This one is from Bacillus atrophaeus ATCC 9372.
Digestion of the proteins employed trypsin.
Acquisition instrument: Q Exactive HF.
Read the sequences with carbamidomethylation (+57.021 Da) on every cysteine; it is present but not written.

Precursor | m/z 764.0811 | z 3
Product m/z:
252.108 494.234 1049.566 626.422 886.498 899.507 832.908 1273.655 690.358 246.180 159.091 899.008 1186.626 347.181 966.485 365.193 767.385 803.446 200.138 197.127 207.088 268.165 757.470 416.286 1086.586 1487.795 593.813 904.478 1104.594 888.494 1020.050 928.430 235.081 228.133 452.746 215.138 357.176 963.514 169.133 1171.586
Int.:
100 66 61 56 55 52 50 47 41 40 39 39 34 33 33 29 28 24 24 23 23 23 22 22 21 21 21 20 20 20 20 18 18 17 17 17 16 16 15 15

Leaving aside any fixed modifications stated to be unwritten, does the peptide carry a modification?
The answer is no.

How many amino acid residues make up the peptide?
A total of 20 residues.

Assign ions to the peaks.
169.133 int(PV-CO)
197.127 int(PV)
200.138 int(NI-CO)
215.138 int(IT)
228.133 int(NI)
235.081 b2-NH3
246.180 y2
252.108 b2
268.165 int(PLG)
347.181 b3-H2O
357.176 int(NIE)
365.193 b3
416.286 y4
452.746 b8++
494.234 b4
593.813 y10++
626.422 y6
690.358 b6
757.470 y7
767.385 b13++
803.446 b7
832.908 b14++
886.498 y8
899.008 y16++
899.507 y16++ M+1
904.478 b8
963.514 y17++
966.485 b17++
1020.050 y18++
1049.566 y9
1086.586 b10-H2O
1104.594 b10
1186.626 y10
1273.655 y11
1487.795 y13

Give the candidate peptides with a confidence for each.
HNIEPVITISHYEMPLGLVK - 0.99

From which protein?
Aryl-phospho-beta-d-glucosidase (BATR1942_17655, A0ABN3ZHN1), residues 119 to 138.